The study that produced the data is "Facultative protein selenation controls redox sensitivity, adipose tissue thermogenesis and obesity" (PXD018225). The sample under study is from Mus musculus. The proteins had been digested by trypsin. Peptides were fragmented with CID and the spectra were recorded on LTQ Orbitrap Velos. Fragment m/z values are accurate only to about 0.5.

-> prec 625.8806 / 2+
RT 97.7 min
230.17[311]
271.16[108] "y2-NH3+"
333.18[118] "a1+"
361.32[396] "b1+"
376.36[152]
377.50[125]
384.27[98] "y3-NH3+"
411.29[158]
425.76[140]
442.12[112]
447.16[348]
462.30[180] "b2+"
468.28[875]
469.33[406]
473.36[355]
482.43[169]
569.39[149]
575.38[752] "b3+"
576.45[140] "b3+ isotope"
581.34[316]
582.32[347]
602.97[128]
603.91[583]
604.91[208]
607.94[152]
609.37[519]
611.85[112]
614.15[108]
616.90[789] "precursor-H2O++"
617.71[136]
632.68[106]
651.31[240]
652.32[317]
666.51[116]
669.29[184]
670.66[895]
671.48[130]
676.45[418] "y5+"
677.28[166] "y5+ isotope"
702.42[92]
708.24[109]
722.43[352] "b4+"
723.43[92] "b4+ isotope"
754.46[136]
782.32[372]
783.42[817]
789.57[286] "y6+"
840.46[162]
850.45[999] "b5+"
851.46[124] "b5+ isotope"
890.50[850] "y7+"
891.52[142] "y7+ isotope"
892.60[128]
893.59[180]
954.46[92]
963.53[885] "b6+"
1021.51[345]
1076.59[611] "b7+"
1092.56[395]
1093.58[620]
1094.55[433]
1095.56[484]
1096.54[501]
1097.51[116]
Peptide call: (+229.16)-MTLFQLLR
P(correct): 99%
Modifications: a TMT 6/10/11-plex tag on the N-terminus
Elemental formula: C55[13C]4H100N13[15N]O13S
Matched intensity: 37%
Bonds covered: 7 of 7
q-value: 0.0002
Protein match: NADH dehydrogenase [ubiquinone] 1 beta subcomplex subunit 1 (Ndufb1, P0DN34)
Protein positions: 1-8